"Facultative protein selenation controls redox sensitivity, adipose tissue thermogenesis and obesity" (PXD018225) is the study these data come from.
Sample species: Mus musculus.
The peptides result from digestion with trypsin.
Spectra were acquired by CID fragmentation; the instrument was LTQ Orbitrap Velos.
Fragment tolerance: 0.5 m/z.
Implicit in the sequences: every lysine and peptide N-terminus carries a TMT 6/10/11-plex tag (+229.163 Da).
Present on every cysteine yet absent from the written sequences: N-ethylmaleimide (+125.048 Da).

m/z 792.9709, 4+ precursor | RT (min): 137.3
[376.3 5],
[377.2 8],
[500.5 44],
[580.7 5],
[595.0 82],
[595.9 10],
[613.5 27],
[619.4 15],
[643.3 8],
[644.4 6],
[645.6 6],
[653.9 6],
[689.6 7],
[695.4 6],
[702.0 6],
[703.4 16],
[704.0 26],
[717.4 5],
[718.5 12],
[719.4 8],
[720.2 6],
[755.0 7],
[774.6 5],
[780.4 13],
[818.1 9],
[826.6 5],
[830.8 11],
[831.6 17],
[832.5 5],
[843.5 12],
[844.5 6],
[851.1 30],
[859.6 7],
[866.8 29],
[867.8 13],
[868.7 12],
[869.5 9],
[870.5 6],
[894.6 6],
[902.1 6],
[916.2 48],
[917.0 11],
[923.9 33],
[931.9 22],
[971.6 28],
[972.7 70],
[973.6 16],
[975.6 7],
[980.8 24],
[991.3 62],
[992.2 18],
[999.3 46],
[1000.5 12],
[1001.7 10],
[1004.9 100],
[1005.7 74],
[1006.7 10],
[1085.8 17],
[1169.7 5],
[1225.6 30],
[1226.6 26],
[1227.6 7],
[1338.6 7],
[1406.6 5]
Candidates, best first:
- FLEVIKPFCAVLPEIQKPER [very strong, 99%]
Chemical formula: C141[13C]12H245N30[15N]3O36S
Calculated mass: 3167.8389 Da
Mass error: +4.9 ppm
Bond coverage: 12 of 19
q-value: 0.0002
Measured neutral mass: 3167.854 Da
Residues the ladder does not order: L2-E3, F8-C9, P13-E14, I15-K17, P18-R20
Ions assigned:
377.2	b1
500.5	y6++
595.0	b6++
613.5	y8++
619.4	b3
643.3	b7++
718.5	b4
755.0	y11++
780.4	y15+++
818.1	y16+++
831.6	b5
832.5	b5 13C
851.1	y17+++
866.8	b10++
916.2	b11++
923.9	b17+++
931.9	y19+++
972.7	b12++
991.3	y14++
999.3	b19+++ or y6
1085.8	b14++
1169.7	y15++
1225.6	y8
1226.6	y8 13C
1338.6	y9